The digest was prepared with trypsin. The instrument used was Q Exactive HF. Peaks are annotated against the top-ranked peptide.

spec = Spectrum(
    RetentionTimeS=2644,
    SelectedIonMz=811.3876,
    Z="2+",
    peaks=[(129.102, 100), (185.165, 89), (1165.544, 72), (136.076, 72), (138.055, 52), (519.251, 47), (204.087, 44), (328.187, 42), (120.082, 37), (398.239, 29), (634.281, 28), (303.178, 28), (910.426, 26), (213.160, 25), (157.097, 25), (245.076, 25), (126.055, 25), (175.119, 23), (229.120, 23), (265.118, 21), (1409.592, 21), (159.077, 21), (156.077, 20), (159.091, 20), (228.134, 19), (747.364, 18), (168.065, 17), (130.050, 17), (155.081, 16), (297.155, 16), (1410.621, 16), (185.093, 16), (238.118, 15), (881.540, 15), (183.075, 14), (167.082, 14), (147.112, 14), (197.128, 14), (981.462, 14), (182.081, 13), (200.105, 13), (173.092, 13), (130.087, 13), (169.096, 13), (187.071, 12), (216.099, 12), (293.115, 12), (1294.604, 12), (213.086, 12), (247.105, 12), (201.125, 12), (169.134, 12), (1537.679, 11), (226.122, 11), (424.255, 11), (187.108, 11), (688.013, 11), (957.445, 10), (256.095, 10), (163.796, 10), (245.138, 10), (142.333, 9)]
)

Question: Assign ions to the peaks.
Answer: 175.119 [y1], 303.178 [y2], 519.251 [y4], 634.281 [y5], 747.364 [y6], 910.426 [y7], 981.462 [y8], 1165.544 [y10], 1294.604 [y11], 213.160 [b2], 328.187 [b3], 185.165 [a2], 136.076 [imm Y]

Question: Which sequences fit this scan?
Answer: VIDEPSAYLDSEQR, secure, 99%

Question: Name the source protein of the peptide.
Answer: Translation initiation factor RLI1 (Aud_008526, A0A8E0V4M0, Aspergillus udagawae), residues 483 to 496 (shared; other genes: 7).

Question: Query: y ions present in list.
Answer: y1, y2, y4, y5, y6, y7, y8, y10 and y11.

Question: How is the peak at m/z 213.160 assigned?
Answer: That peak, m/z 213.160, is b2: the first 2 residues (VI), charge 1+.

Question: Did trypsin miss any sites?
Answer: It has none.